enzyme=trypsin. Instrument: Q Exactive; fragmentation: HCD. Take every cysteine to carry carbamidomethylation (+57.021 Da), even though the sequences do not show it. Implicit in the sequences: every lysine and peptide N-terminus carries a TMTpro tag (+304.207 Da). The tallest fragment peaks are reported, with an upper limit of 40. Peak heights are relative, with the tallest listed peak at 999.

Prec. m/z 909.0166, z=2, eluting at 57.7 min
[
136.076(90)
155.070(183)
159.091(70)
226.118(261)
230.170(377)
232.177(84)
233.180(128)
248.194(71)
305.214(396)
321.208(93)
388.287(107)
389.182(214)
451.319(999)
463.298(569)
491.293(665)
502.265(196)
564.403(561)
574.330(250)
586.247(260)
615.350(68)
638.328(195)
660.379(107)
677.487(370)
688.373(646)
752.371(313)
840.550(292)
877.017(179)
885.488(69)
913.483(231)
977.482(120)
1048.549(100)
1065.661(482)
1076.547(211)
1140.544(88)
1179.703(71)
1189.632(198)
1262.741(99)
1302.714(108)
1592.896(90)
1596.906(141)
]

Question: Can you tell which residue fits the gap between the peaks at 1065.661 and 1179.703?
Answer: Observed 114.042, residue mass 114.043, matched to asparagine (N).

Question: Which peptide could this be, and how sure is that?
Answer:
#1 WM(ox)NPQYLIK (99%)

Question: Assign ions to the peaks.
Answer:
* 451.319 = y1
* 491.293 = b1
* 688.373 = b3-CH4SO
* 463.298 = a1
* 564.403 = y2
* 1065.661 = y6
* 305.214 = tag ion
* 677.487 = y3
* 752.371 = b3
* 840.550 = y4
* 226.118 = int. PQ
* 574.330 = b2-CH4SO
* 913.483 = b5-CH4SO
* 389.182 = int. PQY
* 1076.547 = b6-CH4SO
* 1189.632 = b7-CH4SO
* 502.265 = int. PQYL
* 638.328 = b2
* 877.017 = prec-CH4SO++
* 977.482 = b5
* 1302.714 = b8-CH4SO
* 1262.741 = y8-CH4SO
* 136.076 = imm Y
* 1140.544 = b6
* 1179.703 = y7
* 159.091 = imm W
* 615.350 = int. PQYLI

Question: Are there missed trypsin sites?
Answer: Missed cleavages: none.

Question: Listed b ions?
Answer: b1, b2, b3, b5 and b6.

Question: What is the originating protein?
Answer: Calpain-2 catalytic subunit (CAPN2, P17655), residues 382 to 390.